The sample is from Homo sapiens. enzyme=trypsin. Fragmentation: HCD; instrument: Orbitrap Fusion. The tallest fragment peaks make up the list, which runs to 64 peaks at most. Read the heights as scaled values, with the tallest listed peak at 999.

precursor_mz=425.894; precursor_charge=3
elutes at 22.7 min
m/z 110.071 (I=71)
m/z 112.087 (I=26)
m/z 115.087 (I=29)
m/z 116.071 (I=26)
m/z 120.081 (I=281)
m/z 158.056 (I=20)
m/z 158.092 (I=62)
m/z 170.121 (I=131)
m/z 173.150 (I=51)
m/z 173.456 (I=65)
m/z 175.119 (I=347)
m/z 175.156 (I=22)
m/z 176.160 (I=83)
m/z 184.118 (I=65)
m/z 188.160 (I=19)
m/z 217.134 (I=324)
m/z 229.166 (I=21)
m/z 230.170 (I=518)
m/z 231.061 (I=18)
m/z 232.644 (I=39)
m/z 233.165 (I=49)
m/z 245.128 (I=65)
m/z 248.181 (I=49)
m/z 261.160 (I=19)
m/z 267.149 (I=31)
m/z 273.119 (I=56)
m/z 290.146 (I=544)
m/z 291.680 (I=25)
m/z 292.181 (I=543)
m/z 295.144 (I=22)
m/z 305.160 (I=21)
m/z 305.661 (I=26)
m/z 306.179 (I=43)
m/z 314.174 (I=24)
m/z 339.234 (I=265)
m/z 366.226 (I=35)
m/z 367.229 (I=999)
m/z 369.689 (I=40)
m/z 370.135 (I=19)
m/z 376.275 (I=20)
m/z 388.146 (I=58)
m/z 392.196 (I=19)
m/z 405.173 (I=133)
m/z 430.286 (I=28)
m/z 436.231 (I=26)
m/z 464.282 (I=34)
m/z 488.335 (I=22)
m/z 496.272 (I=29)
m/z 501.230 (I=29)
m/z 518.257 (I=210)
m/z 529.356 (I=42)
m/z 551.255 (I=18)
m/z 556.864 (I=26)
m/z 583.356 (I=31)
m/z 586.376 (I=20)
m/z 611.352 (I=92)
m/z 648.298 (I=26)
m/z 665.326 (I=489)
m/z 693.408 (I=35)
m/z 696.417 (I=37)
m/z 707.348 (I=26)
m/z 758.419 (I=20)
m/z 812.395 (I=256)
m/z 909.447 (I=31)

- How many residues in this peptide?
  The peptide is 8 residues long.

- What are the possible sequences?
  (+229.16)-HPFFLDDR 0.99

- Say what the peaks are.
  367.229 b1+
290.146 y2+
230.170 whole tag
665.326 y5+
175.119 y1+
217.134 PF-CO internal
120.081 immonium F
339.234 a1+
812.395 y6+
518.257 y4+
405.173 y3+
611.352 b3+
110.071 immonium H
245.128 PF internal
184.118 b1++
158.092 y1-NH3+
388.146 y3-NH3+
273.119 y2-NH3+
233.165 FL-CO internal
306.179 b3++
232.644 b2++
464.282 b2+
909.447 y7+
267.149 FF-CO internal
583.356 a3+
501.230 y4-NH3+
648.298 y5-NH3+
112.087 immonium R-NH3
295.144 FF internal
758.419 b4+
392.196 PFF internal
261.160 FL internal
231.061 DD internal

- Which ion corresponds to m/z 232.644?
  The peak at m/z 232.644 belongs to b2++, i.e. the first 2 residues (HP), charge 2+.

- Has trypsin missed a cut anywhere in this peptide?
  None were missed.

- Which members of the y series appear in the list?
  y1, y2, y3, y4, y5, y6 and y7.